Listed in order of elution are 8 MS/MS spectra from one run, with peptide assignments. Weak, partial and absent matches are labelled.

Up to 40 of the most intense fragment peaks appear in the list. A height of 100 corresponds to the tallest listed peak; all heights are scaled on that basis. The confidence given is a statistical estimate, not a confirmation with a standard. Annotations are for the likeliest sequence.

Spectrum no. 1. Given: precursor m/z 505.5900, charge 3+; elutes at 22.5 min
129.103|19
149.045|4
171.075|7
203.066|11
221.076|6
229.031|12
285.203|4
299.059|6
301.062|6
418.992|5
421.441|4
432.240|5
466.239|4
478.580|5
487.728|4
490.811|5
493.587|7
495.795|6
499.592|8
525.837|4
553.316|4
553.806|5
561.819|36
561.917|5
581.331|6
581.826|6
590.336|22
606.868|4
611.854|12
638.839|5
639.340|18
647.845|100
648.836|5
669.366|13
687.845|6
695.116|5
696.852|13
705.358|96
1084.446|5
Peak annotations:
b12++	647.845
b13++	705.358
b10++	561.819
b11++	590.336
b13-NH3++	696.852
y2-H2O	203.066
b9-NH3++	495.795
b11-H2O++	581.331
y2	221.076
b12-H2O++	638.839
b2	285.203
Match: KRLIRGPGEN(deam)GDDS
Certainty: 85%
Also possible: nothing close
Theoretical neutral mass: 1513.7485 Da
From protein: Twinfilin-2 (TWF2, Q6IBS0)
Taxon: Homo sapiens
Residues the ladder does not order: K1-R2, L3-N10

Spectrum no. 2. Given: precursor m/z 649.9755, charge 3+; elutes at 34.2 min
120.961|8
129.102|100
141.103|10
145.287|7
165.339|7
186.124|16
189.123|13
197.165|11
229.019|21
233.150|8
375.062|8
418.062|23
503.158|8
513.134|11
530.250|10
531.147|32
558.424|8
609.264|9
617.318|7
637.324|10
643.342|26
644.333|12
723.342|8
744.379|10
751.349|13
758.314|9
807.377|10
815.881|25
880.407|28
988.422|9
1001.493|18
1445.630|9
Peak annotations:
b18++	880.407
b7	643.342
b17++	815.881
b11	1001.493
b2	186.124
b16++	751.349
y2	189.123
b6	530.250
b8	744.379
b17-NH3++	807.377
Match: GKEGSALTEGAKEEGGEEVA
Certainty: 70%
Also possible: (cam)-KEGSALTEGAKEEGGEEVA - 10%; KE(cam)GSALTEGAKEEGGEEVA - 5%

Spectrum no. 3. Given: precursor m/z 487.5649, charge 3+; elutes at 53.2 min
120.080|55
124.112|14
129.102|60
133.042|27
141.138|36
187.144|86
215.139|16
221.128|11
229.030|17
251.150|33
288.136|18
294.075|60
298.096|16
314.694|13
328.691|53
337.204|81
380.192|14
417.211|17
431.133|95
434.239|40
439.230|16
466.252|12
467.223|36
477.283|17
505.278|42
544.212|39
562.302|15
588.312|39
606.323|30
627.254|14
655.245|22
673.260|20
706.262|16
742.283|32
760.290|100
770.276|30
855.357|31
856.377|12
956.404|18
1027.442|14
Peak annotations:
y3	431.133
int. TL-CO	187.144
y2	294.075
imm. F	120.080
b5	505.278
b4	434.239
y4	544.212
b6-H2O	588.312
int. LH	251.150
y6	742.283
y7	855.357
b6	606.323
imm. C(cam)	133.042
y5-H2O	655.245
y5	673.260
y8	956.404
a5	477.283
b4-NH3	417.211
int. HC(cam)	298.096
int. TL	215.139
y9	1027.442
int. ELH	380.192
Match: KGTFATLS(-h2o)ELHC(cam)D
Certainty: 45%
Also possible: KGTFAT(-h2o)LSELHC(cam)D - 15%
The site of the modification is ambiguous.

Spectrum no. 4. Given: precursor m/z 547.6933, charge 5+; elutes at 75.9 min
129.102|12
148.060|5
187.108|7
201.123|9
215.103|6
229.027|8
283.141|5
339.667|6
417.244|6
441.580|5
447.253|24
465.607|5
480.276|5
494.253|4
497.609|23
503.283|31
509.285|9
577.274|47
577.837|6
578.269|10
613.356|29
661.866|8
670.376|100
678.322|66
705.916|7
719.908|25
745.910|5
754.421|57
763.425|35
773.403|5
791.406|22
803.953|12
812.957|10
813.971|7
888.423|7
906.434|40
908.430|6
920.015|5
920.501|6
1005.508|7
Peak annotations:
y5	678.322
y4	577.274
y7	906.434
b15-H2O++	763.425
y6	791.406
y8	1005.508
y7-H2O	888.423
y5++	339.667
y3	417.244
y1	148.060
b22+++	773.403
y8-H2O++	494.253
Match: GKLTGMAFRVPTANVSVVDLTC(cam)RLE
Certainty: 90%
Also possible: nothing close
Theoretical neutral mass: 2733.4306 Da
From protein: Glyceraldehyde-3-phosphate dehydrogenase (GAPDH, P04406)
Taxon: Homo sapiens
Specificity: one end was not made by the enzyme
Residues the ladder does not order: G1-V17, R23-L24

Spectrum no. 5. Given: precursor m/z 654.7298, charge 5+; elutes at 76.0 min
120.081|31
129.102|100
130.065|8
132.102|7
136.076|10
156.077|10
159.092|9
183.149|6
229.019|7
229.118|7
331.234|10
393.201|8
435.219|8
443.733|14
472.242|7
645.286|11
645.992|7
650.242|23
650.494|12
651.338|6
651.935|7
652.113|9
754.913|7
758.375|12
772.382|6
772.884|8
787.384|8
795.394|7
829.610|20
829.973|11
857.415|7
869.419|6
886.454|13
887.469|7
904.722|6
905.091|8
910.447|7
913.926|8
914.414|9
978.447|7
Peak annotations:
imm. F	120.081
b8++	443.733
b8	886.454
y3	331.234
imm. Y	136.076
b8-NH3++	435.219
b10+++	393.201
y15++	910.447
y1	132.102
y19+++	795.394
prec-NH3^5	651.338
b8-NH3	869.419
Match: KLATDKNDPH(cam)LC(cam)DFIETHYLNEQVKAI
Certainty: 15%
Also possible: KLATDKNDPHLC(cam)DFIETH(cam)YLNEQVKAI - 10%; KLATDKNDPHLC(cam)DFIETHYLNE(cam)QVKAI - 5%
The site of the modification is ambiguous.

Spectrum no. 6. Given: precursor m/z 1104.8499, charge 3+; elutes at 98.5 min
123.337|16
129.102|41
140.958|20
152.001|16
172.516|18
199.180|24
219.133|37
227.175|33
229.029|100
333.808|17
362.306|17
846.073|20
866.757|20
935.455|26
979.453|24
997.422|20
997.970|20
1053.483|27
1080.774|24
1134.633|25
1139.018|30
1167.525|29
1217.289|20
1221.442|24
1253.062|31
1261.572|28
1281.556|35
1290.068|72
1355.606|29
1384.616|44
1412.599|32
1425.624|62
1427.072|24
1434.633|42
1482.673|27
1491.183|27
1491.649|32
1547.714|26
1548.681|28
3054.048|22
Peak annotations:
b25++	1290.068
b28-H2O++	1425.624
b28++	1434.633
y2	219.133
b25-NH3++	1281.556
b24-NH3++	1253.062
b21++	1139.018
b26++	1355.606
b24++	1261.572
b29++	1491.183
b29-NH3++	1482.673
b18++	1053.483
b30++	1547.714
Match: KEAESC(cam)DC(cam)LQ(deam)GFQLTHSLGGGTGSGMGTLLIS
Certainty: 30%
Also possible: KEAESC(cam)DC(cam)LQ(deam)GFQLTHSLGGGTGSGMGTLLLS - 30%; KEAESC(cam)DC(cam)LQGFQ(deam)LTHSLGGGTGSGMGTLLIS - 25%

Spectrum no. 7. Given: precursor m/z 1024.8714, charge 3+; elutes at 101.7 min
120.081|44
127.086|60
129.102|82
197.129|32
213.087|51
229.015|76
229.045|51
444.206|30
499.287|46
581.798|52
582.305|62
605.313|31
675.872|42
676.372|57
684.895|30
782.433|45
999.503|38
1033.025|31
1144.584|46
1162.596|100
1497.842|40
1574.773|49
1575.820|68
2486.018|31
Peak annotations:
y10	1162.596
y10++ isotope	582.305
b14++ isotope	676.372
y10++	581.798
y14	1574.773
b5	499.287
y10-H2O	1144.584
b8	782.433
imm. F	120.081
b14++	675.872
y5	605.313
Match: KLAADPSVVNLGQGFPDISPPTYVKEELS selected as M+1
Certainty: 60%
Also possible: nothing close

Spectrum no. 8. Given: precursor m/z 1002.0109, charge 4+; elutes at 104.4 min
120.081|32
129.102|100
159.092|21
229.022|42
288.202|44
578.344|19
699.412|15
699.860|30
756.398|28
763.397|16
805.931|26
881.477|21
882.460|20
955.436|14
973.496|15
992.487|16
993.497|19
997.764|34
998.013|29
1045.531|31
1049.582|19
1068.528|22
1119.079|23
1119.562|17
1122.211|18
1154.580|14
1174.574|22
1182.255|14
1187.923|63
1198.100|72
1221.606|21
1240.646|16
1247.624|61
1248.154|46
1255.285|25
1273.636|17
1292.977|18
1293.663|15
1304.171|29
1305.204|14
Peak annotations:
y22++	1198.100
y32+++	1187.923
y23++	1247.624
y2	288.202
prec-NH3++++	997.764
imm. F	120.081
b12++	699.860
y24++	1304.171
prec-NH3++++ isotope	998.013
b13++	756.398
b14++	805.931
y34+++	1255.285
y20++	1119.079
y19++	1068.528
y33+++	1221.606
y35+++	1292.977
b18-NH3++	992.487
y21++	1154.580
Match: KLTTPTYGDLNH(cam)LVSATMSGVTTC(cam)LRFPGQLNADLR
Certainty: 25%
Also possible: KLTTPTYGD(cam)LNHLVSATMSGVTTC(cam)LRFPGQLNADLR - 10%
The site of the modification is ambiguous.

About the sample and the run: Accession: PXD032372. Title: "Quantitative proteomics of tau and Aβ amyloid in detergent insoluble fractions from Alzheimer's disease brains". Biological source: Homo sapiens. Sample conditions: material: frontal cortex; clinical group: Alzheimer's disease. Digestion was done with Lys-N. Mass spectrometer: Orbitrap Eclipse. Fragmentation method: HCD.